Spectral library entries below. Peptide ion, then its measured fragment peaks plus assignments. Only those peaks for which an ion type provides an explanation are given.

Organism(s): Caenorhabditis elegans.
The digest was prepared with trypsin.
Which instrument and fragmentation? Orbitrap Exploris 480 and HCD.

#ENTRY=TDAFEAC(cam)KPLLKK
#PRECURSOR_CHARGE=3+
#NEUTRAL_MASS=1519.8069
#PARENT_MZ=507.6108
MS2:
peak 120.08 56 immonium F / peak 129.10 91 y1-H2O / peak 130.09 22 y1-NH3 / peak 147.11 40 y1 / peak 189.09 58 a2 / peak 191.12 30 int. AF-CO /
peak 217.08 100 b2 / peak 219.11 26 int. AF / peak 242.19 11 int. LK / peak 249.12 12 int. FE-CO / peak 270.11 10 b3-H2O / peak 275.21 23 y2 /
peak 277.12 20 int. FE / peak 288.12 17 b3 / peak 334.14 9 int. DAF / peak 348.15 18 int. AFE / peak 452.32 11 int. KPLL / peak 479.30 22 y8²⁺ /
peak 534.81 14 y9-H2O²⁺ / peak 543.82 32 y9²⁺ / peak 598.43 41 y5 / peak 617.35 59 y10²⁺ / peak 652.87 88 y11²⁺ / peak 701.38 11 y12-H2O²⁺ /
peak 710.38 56 y12²⁺ / peak 726.52 16 y6 / peak 886.55 17 y7 / peak 957.59 27 y8 / peak 1086.63 18 y9
Estimated confidence: near certain

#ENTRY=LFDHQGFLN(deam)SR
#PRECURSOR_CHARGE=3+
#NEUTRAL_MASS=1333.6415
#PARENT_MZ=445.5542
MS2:
peak 120.08 78 immonium F / peak 175.12 15 y1 / peak 233.16 24 a2 / peak 253.09 22 int. DH / peak 262.15 100 y2 / peak 333.15 16 int. QGF /
peak 377.18 30 y3 / peak 400.16 8 int. FDH / peak 480.24 11 y8²⁺ / peak 490.26 17 y4 / peak 537.75 13 y9²⁺ / peak 602.77 11 y10-NH3²⁺ /
peak 611.28 11 y10²⁺ / peak 694.35 30 y6 / peak 698.32 11 b6 / peak 822.40 19 y7 / peak 845.40 9 b7
Estimated confidence: near certain

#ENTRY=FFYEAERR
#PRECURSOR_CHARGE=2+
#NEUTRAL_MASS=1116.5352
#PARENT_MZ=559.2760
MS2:
peak 120.08 100 immonium F / peak 136.07 18 immonium Y / peak 175.12 46 y1 / peak 266.15 13 y4²⁺ / peak 267.15 65 a2 / peak 283.14 5 int. FY-CO /
peak 293.11 6 int. YE / peak 295.14 30 b2 / peak 311.14 3 int. FY / peak 313.21 5 y2-H2O / peak 314.19 3 y2-NH3 / peak 331.22 25 y2 /
peak 412.20 20 y6²⁺ / peak 443.23 3 y3-NH3 / peak 458.20 5 b3 / peak 485.74 19 y7²⁺ / peak 514.27 13 y4-NH3 / peak 531.30 10 y4 /
peak 550.27 6 p-H2O²⁺ / peak 550.76 8 p-NH3²⁺ / peak 643.31 17 y5-NH3 / peak 660.34 8 y5 / peak 806.37 41 y6-NH3 / peak 823.40 21 y6 /
peak 943.42 10 b7 / peak 953.44 13 y7-NH3 / peak 970.47 4 y7
Estimated confidence: near certain

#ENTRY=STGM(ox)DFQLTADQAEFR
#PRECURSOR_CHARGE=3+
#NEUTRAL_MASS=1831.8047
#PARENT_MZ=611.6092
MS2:
peak 120.08 96 immonium F / peak 161.09 31 a2 / peak 175.12 36 y1 / peak 189.09 37 b2 / peak 322.19 46 y2 / peak 451.23 34 y3 /
peak 508.17 26 b5 / peak 522.27 42 y4 / peak 650.32 59 y5 / peak 765.35 100 y6 / peak 783.29 34 b7 / peak 836.39 95 y7 /
peak 919.42 31 y8-H2O / peak 937.43 100 y8 / peak 1050.53 32 y9
Estimated confidence: near certain